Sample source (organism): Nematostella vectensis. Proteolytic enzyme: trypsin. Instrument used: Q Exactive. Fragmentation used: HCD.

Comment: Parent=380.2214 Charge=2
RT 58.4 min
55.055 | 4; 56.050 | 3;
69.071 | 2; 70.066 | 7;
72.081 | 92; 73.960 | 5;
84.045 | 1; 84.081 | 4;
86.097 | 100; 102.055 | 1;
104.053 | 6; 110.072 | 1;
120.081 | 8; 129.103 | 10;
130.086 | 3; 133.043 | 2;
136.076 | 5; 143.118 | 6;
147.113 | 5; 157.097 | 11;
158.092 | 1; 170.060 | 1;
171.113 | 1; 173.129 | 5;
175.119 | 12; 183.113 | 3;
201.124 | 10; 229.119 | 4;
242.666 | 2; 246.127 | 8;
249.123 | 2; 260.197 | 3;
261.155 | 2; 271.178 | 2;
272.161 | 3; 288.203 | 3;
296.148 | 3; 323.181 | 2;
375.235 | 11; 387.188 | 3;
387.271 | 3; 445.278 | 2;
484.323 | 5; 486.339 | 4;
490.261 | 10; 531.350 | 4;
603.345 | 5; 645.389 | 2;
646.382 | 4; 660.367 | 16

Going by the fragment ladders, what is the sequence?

In neutral form, the 2+ precursor at m/z 380.2214 has a mass of 758.428 Da.

y ladder, read from the C-terminal end, beginning with water plus a proton (19.018):
y1 175.119: +156.101 = R
y2 288.203: +113.084 = L/I
y3 375.235: +87.032 = S
y4 490.261: +115.026 = D
y5 603.345: +113.084 = L/I
y6 660.367: +57.022 = G
From: last y ion; to: whole peptide (MH+); difference: 99.07 = V

VGLDSIR is the matched peptide, and its calculated mass is 758.429 Da. The mass differences alone cannot distinguish L from I.

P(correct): 99%
What each peak is: 72.08 V immonium; 86.10 L/I immonium; 129.10 a2; 143.12 internal GL-28; 157.10 b2; 158.09 y1-17; 171.11 internal GL; 173.13 internal SI-28; 175.12 y1; 183.11 internal SI-18; 201.12 internal SI; 229.12 internal LD; 271.18 y2-17; 288.20 y2; 375.24 y3; 490.26 y4; 603.35 y5; 660.37 y6